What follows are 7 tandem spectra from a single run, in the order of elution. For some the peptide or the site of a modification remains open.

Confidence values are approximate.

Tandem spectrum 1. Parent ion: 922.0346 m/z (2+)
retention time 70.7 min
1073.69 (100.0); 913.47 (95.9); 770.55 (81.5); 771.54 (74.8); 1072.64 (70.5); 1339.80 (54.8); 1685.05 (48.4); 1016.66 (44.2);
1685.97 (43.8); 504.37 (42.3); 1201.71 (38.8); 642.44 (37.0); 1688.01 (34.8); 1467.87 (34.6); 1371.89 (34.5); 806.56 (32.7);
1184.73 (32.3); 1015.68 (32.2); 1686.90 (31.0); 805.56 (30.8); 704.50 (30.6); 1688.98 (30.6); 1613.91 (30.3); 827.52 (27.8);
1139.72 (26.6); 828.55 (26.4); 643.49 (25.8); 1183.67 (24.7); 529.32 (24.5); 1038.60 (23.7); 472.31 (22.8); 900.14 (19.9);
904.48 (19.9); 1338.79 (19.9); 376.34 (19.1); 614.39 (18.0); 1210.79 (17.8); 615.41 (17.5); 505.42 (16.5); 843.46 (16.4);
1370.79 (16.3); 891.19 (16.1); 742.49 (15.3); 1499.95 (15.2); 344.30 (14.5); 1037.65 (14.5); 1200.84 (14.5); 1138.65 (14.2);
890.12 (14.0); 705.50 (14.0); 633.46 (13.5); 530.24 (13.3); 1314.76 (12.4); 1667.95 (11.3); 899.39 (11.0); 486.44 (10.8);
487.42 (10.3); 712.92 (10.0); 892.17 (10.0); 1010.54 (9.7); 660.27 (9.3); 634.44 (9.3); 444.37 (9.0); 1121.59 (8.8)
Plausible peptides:
- [+229.1629]-NQGLQGPLTAEQK[+229.1629] picked at isotope +1 - 0.60
- [+229.1629]-NQGLQ[+0.9840]GPLTAEQK[+229.1629] - 0.40
The 1 Da shift has two readings: isotope or deamidation.
Precursor neutral mass: 1842.055 Da (M+1 peak)
Labelled peaks, assuming the first: 770.55: b5, 1072.64: y8, 504.37: y2, 642.44: b4, 1015.68: y7, 805.56: y5, 704.50: y4, 827.52: b6, 1183.67: y9-NH3, 529.32: b3, 472.31: b2, 1338.79: b11, 376.34: y1, 614.39: a4, 505.42: y2 M+1, 1370.79: y11, 742.49: a5, 344.30: b1, 1037.65: b8, 1200.84: y9, 1138.65: b9, 705.50: y4 M+1, 633.46: y3, 486.44: y2-H2O, 444.37: a2, 1121.59: b9-NH3

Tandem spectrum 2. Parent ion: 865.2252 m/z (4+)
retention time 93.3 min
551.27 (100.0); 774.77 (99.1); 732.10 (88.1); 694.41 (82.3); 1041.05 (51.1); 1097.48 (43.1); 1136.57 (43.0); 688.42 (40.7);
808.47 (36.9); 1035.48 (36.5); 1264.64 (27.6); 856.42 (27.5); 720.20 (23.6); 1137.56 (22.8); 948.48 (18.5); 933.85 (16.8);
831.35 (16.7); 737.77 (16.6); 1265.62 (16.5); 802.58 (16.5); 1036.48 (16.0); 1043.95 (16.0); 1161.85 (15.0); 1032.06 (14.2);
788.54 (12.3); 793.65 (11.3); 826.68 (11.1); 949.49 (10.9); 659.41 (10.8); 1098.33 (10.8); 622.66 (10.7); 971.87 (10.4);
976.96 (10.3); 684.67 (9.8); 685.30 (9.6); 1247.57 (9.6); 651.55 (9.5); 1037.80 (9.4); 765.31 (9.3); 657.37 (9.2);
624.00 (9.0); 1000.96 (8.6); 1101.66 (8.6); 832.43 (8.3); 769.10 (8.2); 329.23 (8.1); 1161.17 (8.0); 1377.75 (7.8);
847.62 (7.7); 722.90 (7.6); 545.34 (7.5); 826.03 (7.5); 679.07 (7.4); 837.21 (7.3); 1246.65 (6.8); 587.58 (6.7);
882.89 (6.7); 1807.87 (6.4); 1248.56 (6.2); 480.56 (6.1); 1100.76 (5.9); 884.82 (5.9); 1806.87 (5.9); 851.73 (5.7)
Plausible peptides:
- [+229.1629]-K[+229.1629]PIGQVK[+229.1629]PDLTSQIQTSC[+57.0215]ENSEGPR picked at isotope +1 - 0.90
- [+229.1629]-K[+229.1629]PIGQ[+0.9840]VK[+229.1629]PDLTSQIQTSC[+57.0215]ENSEGPR - 0.05
The 1 Da shift has two readings: isotope or deamidation.
Mods: a TMT 6/10/11-plex tag on the N-terminus, a TMT 6/10/11-plex tag on K1, a TMT 6/10/11-plex tag on K7 and carbamidomethylation on C18
Theoretical neutral mass: 3455.8651 Da
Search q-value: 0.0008
Precursor neutral mass: 3456.872 Da (M+1 peak)
Labelled peaks, assuming the first: 774.77: b15^3+, 732.10: b14^3+, 694.41: b13^3+, 1041.05: b13^2+, 1097.48: b14^2+, 1136.57: y10, 808.47: b16^3+, 1035.48: y9, 1264.64: y11, 720.20: b7^2+, 1137.56: y10 M+1, 948.48: y8, 1265.62: y11 M+1, 1036.48: y9 M+1, 1043.95: b22^3+, 788.54: y7, 949.49: y8 M+1, 659.41: y6, 971.87: b20^3+, 976.96: b12^2+, 684.67: b2, 1247.57: y11-NH3, 651.55: b12^3+, 1000.96: b21^3+ or y18-H2O^2+, 329.23: y3, 1161.17: b15^2+, 1377.75: y12, 847.62: y15^2+, 545.34: y5, 837.21: b17^3+, 587.58: b1, 882.89: b10^2+, 1807.87: y16 M+1, 1248.56: y11-NH3 M+1, 1806.87: y16

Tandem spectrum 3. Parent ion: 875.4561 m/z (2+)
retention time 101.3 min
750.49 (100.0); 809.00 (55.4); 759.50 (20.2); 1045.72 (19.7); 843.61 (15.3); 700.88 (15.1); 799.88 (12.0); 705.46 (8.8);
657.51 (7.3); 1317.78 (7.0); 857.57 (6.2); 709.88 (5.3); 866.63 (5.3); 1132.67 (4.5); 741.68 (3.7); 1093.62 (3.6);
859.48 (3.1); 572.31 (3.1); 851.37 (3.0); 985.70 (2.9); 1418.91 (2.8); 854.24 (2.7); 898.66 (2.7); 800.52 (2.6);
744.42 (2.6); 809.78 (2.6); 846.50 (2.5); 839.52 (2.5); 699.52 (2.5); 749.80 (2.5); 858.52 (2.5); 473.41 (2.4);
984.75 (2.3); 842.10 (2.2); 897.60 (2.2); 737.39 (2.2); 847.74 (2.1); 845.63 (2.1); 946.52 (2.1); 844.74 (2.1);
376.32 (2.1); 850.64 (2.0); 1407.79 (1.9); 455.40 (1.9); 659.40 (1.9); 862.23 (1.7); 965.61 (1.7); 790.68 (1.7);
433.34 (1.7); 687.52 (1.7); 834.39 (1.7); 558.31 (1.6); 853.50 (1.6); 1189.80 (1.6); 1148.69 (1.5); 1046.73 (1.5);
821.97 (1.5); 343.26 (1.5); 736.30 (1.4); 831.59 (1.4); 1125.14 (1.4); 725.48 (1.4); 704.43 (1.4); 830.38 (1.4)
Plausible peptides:
- [+229.1629]-LSQVSDSVSGQTVVD - 0.99
Mods: a TMT 6/10/11-plex tag on the N-terminus
Theoretical neutral mass: 1748.8995 Da
Precursor error: -1.1 ppm
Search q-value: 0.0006
Precursor neutral mass: 1748.898 Da
Termini: one end was not made by the enzyme
Labelled peaks: 1045.72: b8, 705.46: y7, 657.51: b4, 1317.78: b11, 866.63: p-H2O^2+, 1132.67: b9, 1093.62: y11, 859.48: b6, 1418.91: b12, 744.42: b5, 946.52: b7, 433.34: y4, 1046.73: b8 M+1

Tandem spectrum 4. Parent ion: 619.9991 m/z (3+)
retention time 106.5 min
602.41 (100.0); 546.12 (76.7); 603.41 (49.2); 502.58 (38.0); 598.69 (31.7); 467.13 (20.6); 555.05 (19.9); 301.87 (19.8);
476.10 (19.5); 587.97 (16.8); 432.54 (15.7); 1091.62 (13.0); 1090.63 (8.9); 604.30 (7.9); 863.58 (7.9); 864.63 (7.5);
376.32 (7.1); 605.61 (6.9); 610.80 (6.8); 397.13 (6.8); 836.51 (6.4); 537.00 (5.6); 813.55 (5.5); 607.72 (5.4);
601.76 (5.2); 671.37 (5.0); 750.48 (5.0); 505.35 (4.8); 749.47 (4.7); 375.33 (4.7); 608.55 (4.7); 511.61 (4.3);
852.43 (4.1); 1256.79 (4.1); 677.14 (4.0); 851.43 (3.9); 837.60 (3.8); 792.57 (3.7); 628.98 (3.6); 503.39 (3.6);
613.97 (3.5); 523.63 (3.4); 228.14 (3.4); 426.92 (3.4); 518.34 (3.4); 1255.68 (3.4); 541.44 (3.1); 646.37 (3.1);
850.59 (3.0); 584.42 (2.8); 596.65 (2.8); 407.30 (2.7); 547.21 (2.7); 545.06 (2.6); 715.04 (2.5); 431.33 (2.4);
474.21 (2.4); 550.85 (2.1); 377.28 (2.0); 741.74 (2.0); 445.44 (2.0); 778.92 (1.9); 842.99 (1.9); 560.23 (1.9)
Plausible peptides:
- [+229.1629]-SFEQAASASFPEK[+229.1629] picked at isotope +1 - 0.99
Mods: a TMT 6/10/11-plex tag on the N-terminus and a TMT 6/10/11-plex tag on K13
Theoretical neutral mass: 1855.9722 Da
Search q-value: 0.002
Precursor neutral mass: 1856.975 Da (M+1 peak)
Labelled peaks: 602.41: y3, 546.12: b9-H2O^2+, 603.41: y3 M+1, 502.58: b8-H2O^2+, 555.05: b9^2+, 301.87: y3^2+, 476.10: b7^2+, 432.54: b6^2+, 1091.62: b9-NH3, 1090.63: b9-H2O, 863.58: b6, 376.32: y1, 836.51: y5, 505.35: y2, 749.47: y4, 837.60: y5 M+1, 792.57: b5, 1255.68: b10, 584.42: y3-H2O, 377.28: y1 M+1

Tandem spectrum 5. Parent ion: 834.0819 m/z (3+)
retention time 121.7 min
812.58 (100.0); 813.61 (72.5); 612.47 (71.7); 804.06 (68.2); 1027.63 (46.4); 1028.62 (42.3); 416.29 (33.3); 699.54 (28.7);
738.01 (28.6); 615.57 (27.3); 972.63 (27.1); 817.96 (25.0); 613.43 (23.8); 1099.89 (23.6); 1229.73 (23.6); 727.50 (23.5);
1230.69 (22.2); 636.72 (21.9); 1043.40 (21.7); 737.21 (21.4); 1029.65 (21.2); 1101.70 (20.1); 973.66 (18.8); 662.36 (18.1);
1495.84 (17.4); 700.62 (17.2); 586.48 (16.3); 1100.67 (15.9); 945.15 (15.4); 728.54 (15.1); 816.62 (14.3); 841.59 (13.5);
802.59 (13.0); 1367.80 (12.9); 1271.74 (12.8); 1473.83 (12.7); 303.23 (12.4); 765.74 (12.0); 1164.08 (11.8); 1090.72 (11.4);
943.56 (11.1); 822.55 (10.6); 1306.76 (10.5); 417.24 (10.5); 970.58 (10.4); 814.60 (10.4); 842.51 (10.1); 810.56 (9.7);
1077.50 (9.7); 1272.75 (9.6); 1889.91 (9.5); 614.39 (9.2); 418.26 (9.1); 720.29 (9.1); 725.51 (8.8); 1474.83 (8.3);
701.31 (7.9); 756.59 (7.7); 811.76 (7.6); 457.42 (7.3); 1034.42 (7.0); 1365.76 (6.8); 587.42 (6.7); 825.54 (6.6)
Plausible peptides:
- [+229.1629]-NIELIC[+57.0215]QEN[+0.9840]EGENDPVLQR - 0.75
- [+229.1629]-NIELIC[+57.0215]Q[+0.9840]ENEGENDPVLQR - 0.10
- [+229.1629]-NIELIC[+57.0215]QENEGEN[+0.9840]DPVLQR - 0.05
The peaks do not settle the modification site.
Precursor neutral mass: 2499.224 Da
Labelled peaks, assuming the first: 812.58: b5, 612.47: y5, 1027.63: y9, 416.29: y3, 699.54: b4, 615.57: b8^2+, 972.63: b6, 613.43: y5 M+1, 1099.89: b17^2+, 1229.73: b8, 727.50: y6, 1230.69: b8 M+1, 636.72: y11^2+, 1043.40: b16^2+, 973.66: b6 M+1, 700.62: b4 M+1, 586.48: b3, 945.15: b14^2+, 841.59: y7, 1271.74: y11, 1473.83: b10, 303.23: y2, 1090.72: b17-H2O^2+, 417.24: y3 M+1, 970.58: y8, 1272.75: y11 M+1, 1474.83: b10 M+1, 701.31: y12^2+, 457.42: b2, 587.42: b3 M+1

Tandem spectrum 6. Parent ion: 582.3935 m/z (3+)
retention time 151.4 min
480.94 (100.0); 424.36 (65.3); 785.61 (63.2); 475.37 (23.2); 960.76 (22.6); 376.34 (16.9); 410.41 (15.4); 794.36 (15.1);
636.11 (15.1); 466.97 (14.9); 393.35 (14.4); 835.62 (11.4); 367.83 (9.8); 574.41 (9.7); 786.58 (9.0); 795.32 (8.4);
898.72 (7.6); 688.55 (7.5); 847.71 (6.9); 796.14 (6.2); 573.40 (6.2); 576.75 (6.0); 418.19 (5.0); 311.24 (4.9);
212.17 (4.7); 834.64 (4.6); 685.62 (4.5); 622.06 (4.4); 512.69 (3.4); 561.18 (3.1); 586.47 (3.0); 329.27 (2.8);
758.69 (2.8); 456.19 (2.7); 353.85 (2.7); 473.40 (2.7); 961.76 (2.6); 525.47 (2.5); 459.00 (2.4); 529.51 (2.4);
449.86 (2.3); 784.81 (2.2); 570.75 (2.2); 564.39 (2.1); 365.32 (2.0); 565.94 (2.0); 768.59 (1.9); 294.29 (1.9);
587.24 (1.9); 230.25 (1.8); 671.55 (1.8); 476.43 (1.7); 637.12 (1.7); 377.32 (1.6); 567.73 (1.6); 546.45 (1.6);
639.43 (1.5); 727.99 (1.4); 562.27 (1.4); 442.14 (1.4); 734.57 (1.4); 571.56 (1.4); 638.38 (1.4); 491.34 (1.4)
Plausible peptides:
- [+229.1629]-K[+229.1629]FIIPNVVK[+229.1629] - 0.99
Mods: a TMT 6/10/11-plex tag on the N-terminus, a TMT 6/10/11-plex tag on K1 and a TMT 6/10/11-plex tag on K9
Theoretical neutral mass: 1744.1583 Da
Precursor error: +0.2 ppm
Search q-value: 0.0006
Precursor neutral mass: 1744.159 Da
Termini: one end was not made by the enzyme
Labelled peaks: 480.94: b4^2+, 424.36: b3^2+, 785.61: y5, 475.37: y2, 960.76: b4, 376.34: y1, 636.11: b7^2+, 393.35: y5^2+, 367.83: b2^2+, 574.41: y3, 786.58: y5 M+1, 898.72: y6, 688.55: y4, 847.71: b3, 685.62: b8^2+, 586.47: b6^2+, 961.76: b4 M+1, 529.51: b5^2+, 449.86: y6^2+, 476.43: y2 M+1, 377.32: y1 M+1

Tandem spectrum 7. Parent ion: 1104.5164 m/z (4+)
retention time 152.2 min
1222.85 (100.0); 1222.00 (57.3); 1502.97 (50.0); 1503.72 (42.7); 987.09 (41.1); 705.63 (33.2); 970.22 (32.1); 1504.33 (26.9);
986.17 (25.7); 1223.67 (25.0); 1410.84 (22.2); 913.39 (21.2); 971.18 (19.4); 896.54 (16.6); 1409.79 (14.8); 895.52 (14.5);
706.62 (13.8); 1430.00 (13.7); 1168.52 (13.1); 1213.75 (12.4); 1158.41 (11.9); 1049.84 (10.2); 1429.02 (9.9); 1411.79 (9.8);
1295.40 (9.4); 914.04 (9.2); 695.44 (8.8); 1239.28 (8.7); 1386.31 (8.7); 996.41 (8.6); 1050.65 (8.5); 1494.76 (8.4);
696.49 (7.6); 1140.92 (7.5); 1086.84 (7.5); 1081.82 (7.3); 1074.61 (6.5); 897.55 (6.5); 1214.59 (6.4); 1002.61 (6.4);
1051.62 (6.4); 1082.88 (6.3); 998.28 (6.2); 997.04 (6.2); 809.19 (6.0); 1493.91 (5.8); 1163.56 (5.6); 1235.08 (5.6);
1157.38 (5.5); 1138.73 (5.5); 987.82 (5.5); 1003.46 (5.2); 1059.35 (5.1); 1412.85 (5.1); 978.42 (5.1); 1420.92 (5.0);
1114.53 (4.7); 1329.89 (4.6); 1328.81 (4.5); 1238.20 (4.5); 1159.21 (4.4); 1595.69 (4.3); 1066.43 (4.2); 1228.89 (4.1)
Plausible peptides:
- [+229.1629]-DLESAN[+0.9840]LTANQHSDVIC[+57.0215]QSEPDDSFPSSGSVSLYEVER picked at isotope +2 - 0.45
- [+229.1629]-DLESANLTANQHSDVIC[+57.0215]QSEPDDSFPSSGSVSLYEVER picked at isotope +3 - 0.20
- [+229.1629]-DLESANLTAN[+0.9840]QHSDVIC[+57.0215]QSEPDDSFPSSGSVSLYEVER picked at isotope +2 - 0.15
- none of these - 0.20
The 1 Da shift has two readings: isotope or deamidation.
Precursor neutral mass: 4414.036 Da (M+2 peak)
Labelled peaks, assuming the first: 1222.00: b20^2+, 1502.97: b25^2+, 705.63: y13^2+, 970.22: b16^2+, 986.17: y18^2+, 913.39: b15^2+, 1409.79: y13, 895.52: y7, 1158.41: y21^2+, 1429.02: b24^2+, 695.44: y5, 1074.61: b8, 1138.73: y10, 1238.20: y22^2+

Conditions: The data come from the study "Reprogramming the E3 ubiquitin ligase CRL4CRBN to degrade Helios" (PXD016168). The sample comes from Homo sapiens. The study develops small-molecule molecular glues that reprogram the CRL4-CRBN E3 ligase to degrade the Treg transcription factor Helios. Global proteomics in Jurkat cells treated with DMSO (triplicate) or 1 µM of compound ALV1 or ALV2 for 4 hours assesses degradation selectivity, with all conditions multiplexed in one TMT 11-plex pool analysed as 24 fractions. Recorded for this sample: run type: fraction series; strain: Jurkat; material: cells; health: T-cell acute lymphoblastic leukemia cell line; time: 4 hours; tmt channels: vehicle (DMSO) x3, ALV1 1 µM, ALV2 1 µM; fraction: 20. The protein sample was treated with trypsin for digestion. MS instrument: Orbitrap Fusion Lumos | fragmentation: CID. Fragment masses are of low resolution, good to about 0.5 m/z.